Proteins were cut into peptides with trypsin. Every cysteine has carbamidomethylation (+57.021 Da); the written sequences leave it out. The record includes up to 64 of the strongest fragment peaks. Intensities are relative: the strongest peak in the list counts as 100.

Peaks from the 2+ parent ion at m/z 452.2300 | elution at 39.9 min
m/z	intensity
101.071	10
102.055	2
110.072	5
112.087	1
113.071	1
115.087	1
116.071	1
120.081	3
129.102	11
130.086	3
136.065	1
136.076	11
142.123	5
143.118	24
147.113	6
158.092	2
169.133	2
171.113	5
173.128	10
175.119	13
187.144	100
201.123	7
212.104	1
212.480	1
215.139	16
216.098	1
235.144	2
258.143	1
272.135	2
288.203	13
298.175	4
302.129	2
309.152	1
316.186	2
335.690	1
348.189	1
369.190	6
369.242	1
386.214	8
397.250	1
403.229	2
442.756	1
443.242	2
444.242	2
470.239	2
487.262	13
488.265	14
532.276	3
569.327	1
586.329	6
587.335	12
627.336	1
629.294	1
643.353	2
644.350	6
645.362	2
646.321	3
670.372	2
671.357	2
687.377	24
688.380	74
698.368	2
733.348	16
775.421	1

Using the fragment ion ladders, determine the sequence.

Precursor m/z = 452.2300, charge = 2+, neutral mass = 902.445 Da.

y series, reading in from the C-terminus, initial value water plus a proton (19.018):
y1 175.119: +156.101 = R
y2 288.203: +113.084 = L/I
y3 403.229: +115.026 = D
y4 532.276: +129.047 = E
y5 646.321: +114.045 = N
y6 733.348: +87.027 = S
Gap from the last y ion to MH+: 170.10 = a gap that could be A + V, or G + L/I

The b ions, taken from the N-terminus, build up from a proton (1.007):
b2 171.113: +170.106 = a gap that could be A + V, or G + L/I
b3 258.143: +87.030 = S

Sequence with mass gaps: [170.106]SNEDLR. Read L as L or I.

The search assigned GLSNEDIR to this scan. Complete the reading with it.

Gap 170.106 -> GL (170.106)
Total: 902.446 Da calculated, 902.445 Da from the precursor.

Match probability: 99%
Annotated peaks: 102.055 imm E, 112.087 imm R-17, 143.118 a2, 158.092 y1-17, 171.113 b2, 175.119 y1, 258.143 b3, 288.203 y2, 403.229 y3, 532.276 y4, 629.294 y5-17, 646.321 y5, 733.348 y6